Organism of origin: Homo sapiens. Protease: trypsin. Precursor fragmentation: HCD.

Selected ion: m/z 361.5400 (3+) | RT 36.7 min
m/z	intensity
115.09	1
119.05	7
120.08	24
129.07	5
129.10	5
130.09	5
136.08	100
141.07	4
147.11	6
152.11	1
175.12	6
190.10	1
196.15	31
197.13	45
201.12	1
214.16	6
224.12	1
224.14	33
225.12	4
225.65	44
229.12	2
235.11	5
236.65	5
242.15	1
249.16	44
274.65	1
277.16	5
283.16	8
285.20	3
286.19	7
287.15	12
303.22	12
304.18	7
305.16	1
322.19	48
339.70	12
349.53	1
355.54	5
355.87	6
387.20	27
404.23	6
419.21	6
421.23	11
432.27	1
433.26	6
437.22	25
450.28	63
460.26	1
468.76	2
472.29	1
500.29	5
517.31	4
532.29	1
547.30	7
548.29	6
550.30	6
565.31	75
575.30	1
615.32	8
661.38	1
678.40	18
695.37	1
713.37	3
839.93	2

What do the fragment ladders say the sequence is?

The precursor, m/z 361.5400 with charge state 3+, has neutral mass 1081.598 Da.

From the C-terminus, the y series, with water plus one proton (19.018) as its origin:
y1 147.11: +128.09 = K
y2 303.22: +156.11 = R
y3 450.28: +147.06 = F
y4 565.31: +115.03 = D
y5 678.40: +113.09 = L/I
MH+ - last y ion: 404.21 = a gap (residues unknown)

Putting the steps together: <404.21>LDFRK. This is not a full sequence. I and L are not distinguished.

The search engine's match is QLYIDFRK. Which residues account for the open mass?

QLY weighs 404.206, for the gap of 404.21.
Total: 1081.592 Da calculated, 1081.598 Da from the precursor.

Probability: 99%
What each peak is:
imm(F): 120.08
y1-H2O: 129.10
y1-NH3: 130.09
imm(Y): 136.08
y1: 147.11
internal ID-CO: 201.12
a2: 214.16
b2-H2O: 224.14
b2-NH3: 225.12
y3^2: 225.65
internal ID: 229.12
b2: 242.15
internal LY-CO: 249.16
y4-NH3^2: 274.65
internal LY: 277.16
y4^2: 283.16
y2-H2O: 285.20
y2-NH3: 286.19
y2: 303.22
internal FR: 304.18
y5^2: 339.70
precursor-H2O^3: 355.54
precursor-H2O^3 iso1: 355.87
b3-H2O: 387.20
internal DFR: 419.21
y6^2: 421.23
y3-H2O: 432.27
y3-NH3: 433.26
y3: 450.28
b7^2: 468.76
b4-H2O: 500.29
internal IDFR: 532.29
y4-H2O: 547.30
y4-NH3: 548.29
y4: 565.31
b5-H2O: 615.32
y5: 678.40